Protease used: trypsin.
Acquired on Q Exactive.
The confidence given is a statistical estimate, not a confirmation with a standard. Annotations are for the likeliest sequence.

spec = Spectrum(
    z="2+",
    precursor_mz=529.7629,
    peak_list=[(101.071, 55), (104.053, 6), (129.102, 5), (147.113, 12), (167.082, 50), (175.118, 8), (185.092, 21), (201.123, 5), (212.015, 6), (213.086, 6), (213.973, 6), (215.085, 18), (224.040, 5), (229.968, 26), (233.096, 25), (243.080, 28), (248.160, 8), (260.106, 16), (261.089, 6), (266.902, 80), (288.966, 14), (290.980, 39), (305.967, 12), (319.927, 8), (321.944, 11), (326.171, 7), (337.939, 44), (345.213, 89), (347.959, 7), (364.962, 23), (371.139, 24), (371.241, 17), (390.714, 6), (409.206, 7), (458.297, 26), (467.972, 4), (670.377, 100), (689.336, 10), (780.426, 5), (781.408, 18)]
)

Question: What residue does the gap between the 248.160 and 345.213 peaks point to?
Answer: A gap of 97.053 fits proline (P), residue mass 97.053.

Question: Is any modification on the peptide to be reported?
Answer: Modifications to report: none.

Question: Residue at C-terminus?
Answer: Lysine, written K.

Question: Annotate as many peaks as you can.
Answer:
y1	147.113
y2	248.160
y3	345.213
y4	458.297
y6	670.377
b2	261.089
y1-H2O	129.102
y7-H2O	780.426
y7-NH3	781.408
y7-H2O++	390.714
b2-H2O	243.080
b3-H2O	371.139
a2	233.096
internal PD-CO	185.092
internal PD	213.086
internal MQ	260.106
internal PDI	326.171
immonium Q	101.071
immonium M	104.053

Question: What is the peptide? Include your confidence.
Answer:
#1 EMQPDIPTK - 0.99

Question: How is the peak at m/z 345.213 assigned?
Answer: At m/z 345.213 the ion is y3, which denotes the last 3 residues (PTK), charge 1+.

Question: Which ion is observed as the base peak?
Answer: The peak at m/z 670.377 comes from y6, that is, the last 6 residues (PDIPTK), charge 1+.